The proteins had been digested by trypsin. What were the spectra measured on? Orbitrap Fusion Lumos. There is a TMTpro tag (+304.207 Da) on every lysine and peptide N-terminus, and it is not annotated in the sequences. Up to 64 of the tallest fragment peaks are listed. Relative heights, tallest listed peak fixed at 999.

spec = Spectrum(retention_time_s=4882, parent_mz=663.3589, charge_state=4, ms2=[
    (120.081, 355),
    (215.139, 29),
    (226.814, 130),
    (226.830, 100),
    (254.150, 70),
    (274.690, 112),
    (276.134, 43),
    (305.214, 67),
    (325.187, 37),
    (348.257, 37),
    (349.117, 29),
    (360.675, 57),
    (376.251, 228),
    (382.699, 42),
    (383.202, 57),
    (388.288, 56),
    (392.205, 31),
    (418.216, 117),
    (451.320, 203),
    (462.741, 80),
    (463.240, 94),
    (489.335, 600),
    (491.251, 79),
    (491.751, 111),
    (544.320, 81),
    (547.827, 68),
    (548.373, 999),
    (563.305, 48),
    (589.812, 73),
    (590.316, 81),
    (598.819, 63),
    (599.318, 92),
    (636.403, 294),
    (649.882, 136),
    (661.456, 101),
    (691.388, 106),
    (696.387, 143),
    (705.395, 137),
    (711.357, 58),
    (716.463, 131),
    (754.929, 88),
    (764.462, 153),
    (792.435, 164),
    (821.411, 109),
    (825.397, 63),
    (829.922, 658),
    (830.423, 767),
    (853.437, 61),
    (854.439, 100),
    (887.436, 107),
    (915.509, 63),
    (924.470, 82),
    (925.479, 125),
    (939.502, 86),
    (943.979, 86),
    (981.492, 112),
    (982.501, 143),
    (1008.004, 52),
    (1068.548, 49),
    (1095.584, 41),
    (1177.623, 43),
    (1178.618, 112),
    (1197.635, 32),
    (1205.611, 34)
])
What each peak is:
120.081: F immonium
305.214: whole tag
348.257: a1
376.251: b1
383.202: PER internal
489.335: b2
544.320: y4
636.403: b3
691.388: y5
764.462: b4
792.435: y6
821.411: y13-NH3++
829.922: y13++
830.423: y13++ iso1
887.436: y14++
939.502: y7
943.979: y15++
1008.004: y16++
1068.548: y8
1205.611: y9
Matches:
* ALFQLDPERAHEFTFQQLR: 0.99
Modifications: only the fixed ones
Calculated mass: 2649.3988 Da
Intensity explained: 47%